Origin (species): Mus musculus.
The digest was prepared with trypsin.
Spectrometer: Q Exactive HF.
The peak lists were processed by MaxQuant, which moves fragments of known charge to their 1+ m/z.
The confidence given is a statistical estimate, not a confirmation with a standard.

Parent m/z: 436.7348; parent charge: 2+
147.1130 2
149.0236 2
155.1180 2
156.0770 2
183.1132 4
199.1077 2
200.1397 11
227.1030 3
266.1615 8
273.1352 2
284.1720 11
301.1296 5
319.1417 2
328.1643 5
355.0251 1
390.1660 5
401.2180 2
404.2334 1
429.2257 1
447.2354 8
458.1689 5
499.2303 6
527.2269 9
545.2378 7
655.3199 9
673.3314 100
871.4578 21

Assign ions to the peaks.
147.1130: y1 +K | 284.1720: y2 +H | 447.2354: y3 +Y | 673.3314: y5 +PE | 401.2180: y6^2 +K | 200.1397: b2 +AK | 266.1615: y2-H2O | 429.2257: y3-H2O | 655.3199: y5-H2O | 328.1643: y5-H2O^2 | 183.1132: b2-NH3 | 199.1077: int. PE-CO | 227.1030: int. PE | 273.1352: int. YH-CO | 301.1296: int. YH | 390.1660: int. PEY | 527.2269: int. PEYH

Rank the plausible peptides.
AKPEYHK (near certain)

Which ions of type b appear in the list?
b2.

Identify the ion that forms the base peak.
Ion y5 is the peak at m/z 673.3314: the last 5 residues (PEYHK), charge 1+.